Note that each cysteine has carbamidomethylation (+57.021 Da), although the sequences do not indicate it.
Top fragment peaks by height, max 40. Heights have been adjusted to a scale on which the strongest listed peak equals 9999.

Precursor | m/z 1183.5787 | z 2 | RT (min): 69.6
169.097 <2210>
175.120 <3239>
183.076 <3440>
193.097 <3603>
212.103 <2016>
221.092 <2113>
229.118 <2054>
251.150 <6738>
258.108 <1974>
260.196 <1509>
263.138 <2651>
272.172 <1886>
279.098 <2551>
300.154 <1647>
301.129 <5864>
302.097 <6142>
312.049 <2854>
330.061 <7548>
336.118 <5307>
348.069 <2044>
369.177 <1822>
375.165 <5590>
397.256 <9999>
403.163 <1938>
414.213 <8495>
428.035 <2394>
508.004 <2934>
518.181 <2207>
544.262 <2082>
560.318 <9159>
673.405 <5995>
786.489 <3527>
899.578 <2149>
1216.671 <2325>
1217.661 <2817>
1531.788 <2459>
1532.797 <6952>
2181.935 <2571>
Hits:
#1 EAGYDGELSDLSDDILIYHLK (high, 90%)
Calculated mass: 2365.1325 Da; Mass error: +4.4 ppm; Measured neutral mass: 2365.143 Da; Stretches of unproven order: E1-G3, Y4-L8, S9-L11, S12-D14, L20-K21
Ions assigned:
183.08,b2-H2O
258.11,b3
260.20,y2
300.15,int. GEL
302.10,int. DGE
336.12,int. GYD
397.26,y3
403.16,b4-H2O
414.21,int. IYH
518.18,b5-H2O
560.32,y4
673.41,y5
786.49,y6
899.58,y7
1216.67,y10
1531.79,y13

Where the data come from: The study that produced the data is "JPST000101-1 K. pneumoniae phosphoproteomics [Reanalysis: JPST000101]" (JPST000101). The biological material was derived from Klebsiella pneumoniae. The sample: extract: phosphopeptide enrichment. The sample was digested using trypsin. These spectra were measured on TripleTOF 5600.